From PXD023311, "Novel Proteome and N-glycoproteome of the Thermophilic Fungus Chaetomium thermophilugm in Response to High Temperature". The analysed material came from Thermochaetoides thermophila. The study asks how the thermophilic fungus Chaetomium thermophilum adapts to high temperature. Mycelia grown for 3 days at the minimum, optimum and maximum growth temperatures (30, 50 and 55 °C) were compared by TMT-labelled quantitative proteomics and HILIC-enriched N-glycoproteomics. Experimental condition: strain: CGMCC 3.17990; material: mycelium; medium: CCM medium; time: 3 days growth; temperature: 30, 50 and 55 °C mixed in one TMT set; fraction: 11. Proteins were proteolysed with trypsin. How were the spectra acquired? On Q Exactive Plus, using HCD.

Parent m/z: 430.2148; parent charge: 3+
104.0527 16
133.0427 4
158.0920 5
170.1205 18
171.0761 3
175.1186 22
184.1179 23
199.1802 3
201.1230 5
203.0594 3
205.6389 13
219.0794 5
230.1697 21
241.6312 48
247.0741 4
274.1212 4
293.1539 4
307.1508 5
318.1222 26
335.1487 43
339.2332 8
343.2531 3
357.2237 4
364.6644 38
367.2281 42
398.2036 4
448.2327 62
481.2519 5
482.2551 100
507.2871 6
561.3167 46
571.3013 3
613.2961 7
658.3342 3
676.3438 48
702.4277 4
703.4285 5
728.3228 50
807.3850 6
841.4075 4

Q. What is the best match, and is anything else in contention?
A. [TMT6plex]-HDMDLIC[Carbamidomethyl]R (high)

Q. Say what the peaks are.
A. 175.1186 y1 +R | 335.1487 y2 +C[Carbamidomethyl] | 448.2327 y3 +I | 561.3167 y4 +L | 676.3438 y5 +D | 807.3850 y6 +M | 367.2281 b1 +[TMT6plex]-H | 184.1179 b1++ | 482.2551 b2 +D | 241.6312 b2++ | 613.2961 b3 +M | 307.1508 b3++ | 728.3228 b4 +D | 364.6644 b4++ | 841.4075 b5 +L | 158.0920 y1-NH3 | 318.1222 y2-NH3 | 658.3342 y5-H2O | 339.2332 a1 | 219.0794 internal DM-CO | 247.0741 internal DM | 274.1212 internal IC[Carbamidomethyl] | 104.0527 M immonium | 133.0427 C(cam) immonium | 230.1697 whole tag

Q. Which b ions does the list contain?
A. b1, b2, b3, b4 and b5.

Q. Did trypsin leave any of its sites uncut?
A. None were missed.

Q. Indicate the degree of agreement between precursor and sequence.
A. Theory gives m/z 430.2162; the error is then -3.2 ppm.

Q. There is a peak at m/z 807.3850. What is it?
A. The peak at m/z 807.3850 is the ion y6, which here means the last 6 residues (MDLICR), charge 1+.